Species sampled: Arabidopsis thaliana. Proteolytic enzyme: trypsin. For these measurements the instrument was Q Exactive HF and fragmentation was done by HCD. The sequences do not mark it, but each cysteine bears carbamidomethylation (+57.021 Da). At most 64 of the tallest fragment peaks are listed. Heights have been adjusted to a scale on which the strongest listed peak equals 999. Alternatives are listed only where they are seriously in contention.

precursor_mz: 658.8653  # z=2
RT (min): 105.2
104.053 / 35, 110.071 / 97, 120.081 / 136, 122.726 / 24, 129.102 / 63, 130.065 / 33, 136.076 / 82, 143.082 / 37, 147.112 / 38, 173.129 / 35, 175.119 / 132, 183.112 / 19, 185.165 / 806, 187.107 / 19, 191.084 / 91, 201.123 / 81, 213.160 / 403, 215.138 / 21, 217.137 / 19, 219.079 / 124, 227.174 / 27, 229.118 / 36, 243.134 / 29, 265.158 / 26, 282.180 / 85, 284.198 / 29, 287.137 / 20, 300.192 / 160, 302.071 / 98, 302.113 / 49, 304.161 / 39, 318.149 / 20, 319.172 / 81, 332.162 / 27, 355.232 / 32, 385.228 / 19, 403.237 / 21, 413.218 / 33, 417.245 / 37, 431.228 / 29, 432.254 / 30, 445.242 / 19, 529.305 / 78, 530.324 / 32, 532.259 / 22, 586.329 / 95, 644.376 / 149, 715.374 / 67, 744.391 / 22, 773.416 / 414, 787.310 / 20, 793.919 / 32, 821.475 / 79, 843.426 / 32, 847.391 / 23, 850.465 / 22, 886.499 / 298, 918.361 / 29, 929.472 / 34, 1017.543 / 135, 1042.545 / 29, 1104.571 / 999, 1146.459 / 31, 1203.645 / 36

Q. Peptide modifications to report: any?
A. Negative.

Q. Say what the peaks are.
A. [(104.053, "imm(M)"), (175.119, "y1"), (185.165, "a2"), (187.107, "internal VS"), (191.084, "internal SM-CO"), (213.160, "b2"), (215.138, "internal IE-CO"), (219.079, "internal SM"), (227.174, "internal LL"), (243.134, "internal IE"), (282.180, "b3-H2O"), (287.137, "y2-NH3"), (300.192, "b3"), (304.161, "y2"), (318.149, "internal VSM"), (332.162, "internal SMI"), (403.237, "a4"), (413.218, "b4-H2O"), (417.245, "y3"), (431.228, "b4"), (530.324, "y4"), (644.376, "y5"), (773.416, "y6"), (886.499, "y7"), (1017.543, "y8"), (1104.571, "y9"), (1203.645, "y10")]

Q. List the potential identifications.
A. LVSMIENLLER
Estimated confidence: 99%

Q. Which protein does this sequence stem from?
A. Conserved oligomeric Golgi complex subunit 5 (COG5, Q9C9V9), residues 411 to 421; number of other genes with the same peptide: 1.

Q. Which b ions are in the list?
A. b2, b3 and b4.